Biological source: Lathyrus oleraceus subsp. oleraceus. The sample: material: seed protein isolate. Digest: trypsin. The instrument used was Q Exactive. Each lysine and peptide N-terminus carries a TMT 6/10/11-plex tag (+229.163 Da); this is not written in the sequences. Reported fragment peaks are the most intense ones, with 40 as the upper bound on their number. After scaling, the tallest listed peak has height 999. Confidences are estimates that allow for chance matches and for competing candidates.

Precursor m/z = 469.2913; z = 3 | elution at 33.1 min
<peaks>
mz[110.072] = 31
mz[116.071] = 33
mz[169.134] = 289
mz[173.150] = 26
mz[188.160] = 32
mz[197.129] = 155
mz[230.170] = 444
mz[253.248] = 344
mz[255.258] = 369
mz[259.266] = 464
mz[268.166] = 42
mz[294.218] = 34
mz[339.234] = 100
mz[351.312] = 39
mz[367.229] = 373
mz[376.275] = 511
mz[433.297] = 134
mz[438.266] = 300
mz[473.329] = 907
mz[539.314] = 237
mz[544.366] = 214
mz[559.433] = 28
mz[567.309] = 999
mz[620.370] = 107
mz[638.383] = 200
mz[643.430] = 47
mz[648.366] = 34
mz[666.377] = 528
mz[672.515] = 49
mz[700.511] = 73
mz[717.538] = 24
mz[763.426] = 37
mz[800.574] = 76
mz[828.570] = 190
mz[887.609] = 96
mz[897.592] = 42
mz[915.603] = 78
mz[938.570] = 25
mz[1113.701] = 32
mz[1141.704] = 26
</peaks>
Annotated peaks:
m/z 110.072: immonium H
m/z 169.134: internal VP-CO
m/z 197.129: internal VP
m/z 230.170: cleaved tag
m/z 268.166: internal PVA
m/z 339.234: a1
m/z 367.229: b1
m/z 376.275: y1
m/z 438.266: b2
m/z 473.329: y2
m/z 539.314: a3
m/z 544.366: y3
m/z 567.309: b3
m/z 638.383: a4
m/z 643.430: y4
m/z 648.366: b4-H2O
m/z 666.377: b4
m/z 763.426: b5
Assignment: HAEVPVAPK, 99%
Chemical formula: C59[13C]8H110N14[15N]2O16
Precursor error: +1.8 ppm
Source protein: Uncharacterized protein (KIW84_050953, A0A9D4WMR5)
Protein positions: 141-149
Precursor neutral mass: 1404.852 Da
Order not shown by the fragments: none